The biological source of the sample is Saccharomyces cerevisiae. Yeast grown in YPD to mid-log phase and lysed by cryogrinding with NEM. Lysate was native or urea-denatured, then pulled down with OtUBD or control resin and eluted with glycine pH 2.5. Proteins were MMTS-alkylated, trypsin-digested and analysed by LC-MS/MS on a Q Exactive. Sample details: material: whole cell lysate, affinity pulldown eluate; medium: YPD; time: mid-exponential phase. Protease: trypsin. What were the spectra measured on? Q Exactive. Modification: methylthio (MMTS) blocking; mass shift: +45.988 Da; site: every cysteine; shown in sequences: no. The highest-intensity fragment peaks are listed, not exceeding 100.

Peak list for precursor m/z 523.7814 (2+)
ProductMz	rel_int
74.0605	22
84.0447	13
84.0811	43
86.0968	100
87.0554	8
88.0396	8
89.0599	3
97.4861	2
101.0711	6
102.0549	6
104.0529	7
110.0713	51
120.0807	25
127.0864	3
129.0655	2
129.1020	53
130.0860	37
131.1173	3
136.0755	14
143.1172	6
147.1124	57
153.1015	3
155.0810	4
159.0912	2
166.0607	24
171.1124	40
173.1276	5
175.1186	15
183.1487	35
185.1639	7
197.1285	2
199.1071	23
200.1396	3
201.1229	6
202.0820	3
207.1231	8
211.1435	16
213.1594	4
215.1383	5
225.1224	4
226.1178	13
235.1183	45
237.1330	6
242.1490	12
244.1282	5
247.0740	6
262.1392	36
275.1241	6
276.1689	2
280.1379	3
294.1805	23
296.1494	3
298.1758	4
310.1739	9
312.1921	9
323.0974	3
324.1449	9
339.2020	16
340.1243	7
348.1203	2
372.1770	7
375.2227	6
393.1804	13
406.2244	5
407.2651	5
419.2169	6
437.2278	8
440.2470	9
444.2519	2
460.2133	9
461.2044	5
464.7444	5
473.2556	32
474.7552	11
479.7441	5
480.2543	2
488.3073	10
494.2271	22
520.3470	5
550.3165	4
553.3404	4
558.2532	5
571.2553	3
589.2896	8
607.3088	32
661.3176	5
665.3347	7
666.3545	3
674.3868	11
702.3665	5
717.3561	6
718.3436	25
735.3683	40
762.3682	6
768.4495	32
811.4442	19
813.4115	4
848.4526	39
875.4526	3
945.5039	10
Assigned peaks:
y1 +K	147.1124
y2 +D	262.1392
y3 +M	393.1804
y4 +T	494.2271
y5 +L	607.3088
y6 +Q	735.3683
y7 +L	848.4526
y8 +P	945.5039
y8(2+)	473.2556
b2 +TP	199.1071
b3 +L	312.1921
b4 +Q	440.2470
y1-H2O	129.1020
y1-NH3	130.0860
y2-H2O	244.1282
y6-H2O	717.3561
y6-NH3	718.3436
y8-NH3(2+)	464.7444
b3-H2O	294.1805
a1	74.0605
a2	171.1124
int(PL-CO)	183.1487
int(LT-H2O)	197.1285
int(PL)	211.1435
int(LT)	215.1383
int(LQ)	242.1490
int(MD)	247.0740
int(PLQ)	339.2020
int(TMD)	348.1203
int(LTMD)	461.2044
immonium Q-NH3	84.0447
immonium K-NH3	84.0811
immonium L/I	86.0968
immonium D	88.0396
immonium Q	101.0711
immonium M	104.0529
Match: TPLQLTMDK
Match confidence: very high
Lower-ranked matches: none
Modified residues: none
Precursor mass error: +0.4 ppm
Backbone bonds with an ion: 8 of 8
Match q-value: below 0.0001
Taxon: Saccharomyces cerevisiae